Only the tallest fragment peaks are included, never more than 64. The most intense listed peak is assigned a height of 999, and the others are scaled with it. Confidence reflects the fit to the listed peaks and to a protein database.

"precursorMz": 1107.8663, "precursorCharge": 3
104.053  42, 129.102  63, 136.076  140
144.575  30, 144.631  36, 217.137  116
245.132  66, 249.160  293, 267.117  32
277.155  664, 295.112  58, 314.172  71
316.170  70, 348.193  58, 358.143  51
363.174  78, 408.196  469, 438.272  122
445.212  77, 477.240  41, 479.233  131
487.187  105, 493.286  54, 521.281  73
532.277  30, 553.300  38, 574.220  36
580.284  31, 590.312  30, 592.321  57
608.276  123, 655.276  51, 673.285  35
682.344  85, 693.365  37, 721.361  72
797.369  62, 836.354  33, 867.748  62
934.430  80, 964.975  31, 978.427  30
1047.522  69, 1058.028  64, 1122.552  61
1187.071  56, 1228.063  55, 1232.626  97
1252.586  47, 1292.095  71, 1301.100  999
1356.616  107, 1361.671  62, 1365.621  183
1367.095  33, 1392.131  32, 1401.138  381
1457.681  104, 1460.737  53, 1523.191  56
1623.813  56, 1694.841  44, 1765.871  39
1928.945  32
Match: LYMIAEPMEESVYAAYVEGKLHDEDYKK - 0.99
Modified residues: none
Molecular formula: C150H225N33O48S2
Calculated monoisotopic mass: 3320.5621 Da
Backbone bonds with an ion: 22 of 27
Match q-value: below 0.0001
Protein match: Elongation factor 2 (fusA, Q6LXI2)
Protein positions: 491-518
Species: Methanococcus maripaludis
Residues whose order the peaks leave open: L1-Y2, S11-V12, G19-K20, Y26-K28
What each peak is: imm(M) (104.05); y1-H2O (129.10); imm(Y) (136.08); internal MI-CO (217.14); internal MI (245.13); a2 (249.16); internal YM-CO (267.12); b2 (277.16); internal YM (295.11); internal IAE (314.17); internal MIA (316.17); internal EPM (358.14); b3 (408.20); y3 (438.27); internal MIAE (445.21); internal YMIA (479.23); internal EPME (487.19); a4 (493.29); b4 (521.28); y4 (553.30); internal PMEES (574.22); b5 (592.32); internal PMEESV (673.29); y5 (682.34); a6 (693.37); b6 (721.36); y6 (797.37); y7 (934.43); y16(2+) (964.98); y8 (1047.52); y18(2+) (1058.03); y19(2+) (1122.55); y20(2+) (1187.07); y10 (1232.63); y21(2+) (1252.59); y22-H2O(2+) (1292.10); y22(2+) (1301.10); y23-H2O(2+) (1356.62); y11 (1361.67); y23(2+) (1365.62); y24(2+) (1401.14); y25(2+) (1457.68); y12 (1460.74); y13 (1623.81); y14 (1694.84); y15 (1765.87); y16 (1928.95)

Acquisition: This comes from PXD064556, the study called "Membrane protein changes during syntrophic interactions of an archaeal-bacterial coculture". The study covers Nitratidesulfovibrio vulgaris str. Hildenborough and Methanococcus maripaludis S2. The enzyme used for digestion was trypsin. Measured on Orbitrap Exploris 480 (HCD).